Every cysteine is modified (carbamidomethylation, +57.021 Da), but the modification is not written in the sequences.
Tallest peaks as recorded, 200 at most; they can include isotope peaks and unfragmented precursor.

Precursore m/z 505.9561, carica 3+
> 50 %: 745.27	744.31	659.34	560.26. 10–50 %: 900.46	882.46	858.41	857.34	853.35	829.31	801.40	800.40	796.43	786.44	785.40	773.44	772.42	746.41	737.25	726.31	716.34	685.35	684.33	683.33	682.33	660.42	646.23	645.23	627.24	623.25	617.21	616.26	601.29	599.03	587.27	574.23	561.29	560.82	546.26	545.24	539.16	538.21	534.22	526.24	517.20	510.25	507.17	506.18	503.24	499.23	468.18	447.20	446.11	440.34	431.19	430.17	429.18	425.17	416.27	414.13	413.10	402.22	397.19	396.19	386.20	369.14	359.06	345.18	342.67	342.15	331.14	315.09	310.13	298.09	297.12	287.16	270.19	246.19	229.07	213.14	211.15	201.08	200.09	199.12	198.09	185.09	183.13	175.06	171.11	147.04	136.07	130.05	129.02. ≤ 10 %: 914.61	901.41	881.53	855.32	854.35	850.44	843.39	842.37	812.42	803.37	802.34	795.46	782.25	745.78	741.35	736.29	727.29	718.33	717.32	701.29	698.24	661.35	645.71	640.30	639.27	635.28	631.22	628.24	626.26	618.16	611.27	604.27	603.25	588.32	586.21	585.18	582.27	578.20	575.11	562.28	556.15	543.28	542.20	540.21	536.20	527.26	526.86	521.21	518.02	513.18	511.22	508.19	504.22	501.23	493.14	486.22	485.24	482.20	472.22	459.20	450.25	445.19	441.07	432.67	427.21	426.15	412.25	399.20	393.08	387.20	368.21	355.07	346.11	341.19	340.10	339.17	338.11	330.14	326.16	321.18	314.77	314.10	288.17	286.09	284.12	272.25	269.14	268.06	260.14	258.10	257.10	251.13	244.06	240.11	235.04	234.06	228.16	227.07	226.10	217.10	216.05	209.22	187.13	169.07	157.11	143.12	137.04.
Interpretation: KWGSDAVIVGSAVVK
Estimated probability: 99%
PTMs: none | Theoretical neutral mass: 1514.8457 Da | Precursor mass error: +0.5 ppm | Explained intensity: 25% | From protein: Tryptophan synthase alpha chain (trpA, Q10W95) | Residues the ladder does not order: K1-W2, G3-S4
Fragment matches:
147.04	y1
246.19	y2
345.18	y3
416.27	y4
503.24	y5
560.26	y6
659.34	y7
330.14	y7++
772.42	y8
601.29	y13++
315.09	b2
459.20	b4
574.23	b5
645.23	b6
744.31	b7
857.34	b8
429.18	b8++
586.21	b12++
485.24	y5-H2O
297.12	b2-H2O
355.07	b3-NH3
556.15	b5-H2O
287.16	a2
504.22	y5 13C
575.11	b5 13C
660.42	y7 13C
745.27	b7 13C

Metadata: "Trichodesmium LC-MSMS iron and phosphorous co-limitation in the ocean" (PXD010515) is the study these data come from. Organism(s): Trichodesmium erythraeum IMS101. Sample details: strain: IMS101. The proteins were cleaved with trypsin. These spectra were measured on Orbitrap Fusion. Expect fragment mass errors of up to 0.5 m/z.